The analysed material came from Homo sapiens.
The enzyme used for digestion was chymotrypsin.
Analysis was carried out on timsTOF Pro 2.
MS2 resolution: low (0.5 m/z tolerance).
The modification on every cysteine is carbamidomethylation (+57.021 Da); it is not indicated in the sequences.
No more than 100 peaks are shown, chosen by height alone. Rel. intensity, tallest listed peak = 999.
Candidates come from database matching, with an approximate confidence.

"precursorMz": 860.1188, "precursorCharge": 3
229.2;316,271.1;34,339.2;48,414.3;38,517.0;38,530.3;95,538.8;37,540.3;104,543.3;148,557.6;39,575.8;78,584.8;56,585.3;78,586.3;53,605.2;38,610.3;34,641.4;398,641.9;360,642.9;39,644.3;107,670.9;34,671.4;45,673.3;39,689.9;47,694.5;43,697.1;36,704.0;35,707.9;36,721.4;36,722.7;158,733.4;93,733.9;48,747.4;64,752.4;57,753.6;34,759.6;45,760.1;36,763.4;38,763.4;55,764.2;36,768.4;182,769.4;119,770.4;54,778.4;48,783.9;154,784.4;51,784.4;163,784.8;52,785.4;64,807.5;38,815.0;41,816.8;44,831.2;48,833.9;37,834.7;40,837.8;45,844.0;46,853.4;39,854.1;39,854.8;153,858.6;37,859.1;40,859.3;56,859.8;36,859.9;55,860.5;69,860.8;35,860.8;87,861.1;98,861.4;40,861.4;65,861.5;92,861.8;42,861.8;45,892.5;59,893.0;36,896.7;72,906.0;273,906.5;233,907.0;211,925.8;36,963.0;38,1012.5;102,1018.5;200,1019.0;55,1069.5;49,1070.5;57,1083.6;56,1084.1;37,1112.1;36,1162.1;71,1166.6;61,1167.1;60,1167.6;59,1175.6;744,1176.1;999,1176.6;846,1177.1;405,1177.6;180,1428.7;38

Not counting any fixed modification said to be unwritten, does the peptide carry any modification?
Negative.

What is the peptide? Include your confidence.
EIHYTPSVKIIPSTPFPQEGQPL - very strong

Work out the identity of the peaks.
{"229.2": "y2", "339.2": "y3-H2O", "414.3": "y4", "543.3": "y5 or b4", "641.4": "b11^2", "644.3": "b5", "671.4": "y6", "689.9": "b12^2", "722.7": "b19^3", "733.4": "b13^2", "768.4": "y7", "783.9": "b14^2", "906.0": "b16^2", "1012.5": "y9", "1018.5": "y19^2 or b18^2", "1176.1": "b21^2"}

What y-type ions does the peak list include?
y2, y4, y6, y7 and y9.

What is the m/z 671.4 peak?
m/z: 671.4 | Ion: y6 | Description: the last 6 residues (QEGQPL), charge 1+

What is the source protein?
Cell adhesion molecule 2 (CADM2, Q8N3J6), residues 222 to 244.